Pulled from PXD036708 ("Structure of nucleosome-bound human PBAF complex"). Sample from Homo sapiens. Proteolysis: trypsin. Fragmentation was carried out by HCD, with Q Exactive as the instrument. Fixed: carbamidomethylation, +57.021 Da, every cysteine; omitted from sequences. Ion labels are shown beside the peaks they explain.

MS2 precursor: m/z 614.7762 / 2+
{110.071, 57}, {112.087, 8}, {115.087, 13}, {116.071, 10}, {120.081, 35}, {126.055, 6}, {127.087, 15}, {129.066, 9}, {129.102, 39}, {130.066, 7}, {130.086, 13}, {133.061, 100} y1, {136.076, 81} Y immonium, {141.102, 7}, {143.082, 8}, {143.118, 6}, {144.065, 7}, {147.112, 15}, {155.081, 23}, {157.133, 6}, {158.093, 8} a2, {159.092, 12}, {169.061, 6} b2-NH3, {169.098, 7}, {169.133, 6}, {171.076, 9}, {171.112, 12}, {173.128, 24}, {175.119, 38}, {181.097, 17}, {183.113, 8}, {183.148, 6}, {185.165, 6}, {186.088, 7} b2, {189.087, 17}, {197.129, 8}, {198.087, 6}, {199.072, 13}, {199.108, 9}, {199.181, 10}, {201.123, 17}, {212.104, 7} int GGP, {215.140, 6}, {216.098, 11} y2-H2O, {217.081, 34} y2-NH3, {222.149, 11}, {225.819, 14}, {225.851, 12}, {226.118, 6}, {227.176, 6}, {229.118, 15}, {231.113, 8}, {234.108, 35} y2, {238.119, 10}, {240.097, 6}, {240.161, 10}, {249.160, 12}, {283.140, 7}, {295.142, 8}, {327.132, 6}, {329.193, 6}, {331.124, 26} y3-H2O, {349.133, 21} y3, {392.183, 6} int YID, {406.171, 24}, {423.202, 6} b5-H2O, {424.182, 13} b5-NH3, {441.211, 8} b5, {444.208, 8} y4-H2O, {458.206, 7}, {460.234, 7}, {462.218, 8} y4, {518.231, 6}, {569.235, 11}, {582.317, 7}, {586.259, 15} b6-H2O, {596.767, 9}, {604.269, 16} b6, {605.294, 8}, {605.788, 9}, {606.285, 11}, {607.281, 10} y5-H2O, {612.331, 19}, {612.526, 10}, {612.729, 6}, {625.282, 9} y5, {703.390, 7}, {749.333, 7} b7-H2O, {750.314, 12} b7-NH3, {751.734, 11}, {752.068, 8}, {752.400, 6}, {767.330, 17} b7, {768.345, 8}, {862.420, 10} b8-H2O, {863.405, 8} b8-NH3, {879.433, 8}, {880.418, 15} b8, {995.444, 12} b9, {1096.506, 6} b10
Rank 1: QGGPTYYIDTN
Chance of being right: 0.99
Could also be: none
Mods: none
Molecular formula: C54H77N13O20
Calculated mass: 1227.5408 Da
Backbone bonds with an ion: 7 of 10
Organism: Homo sapiens
Specificity: one end was not made by the enzyme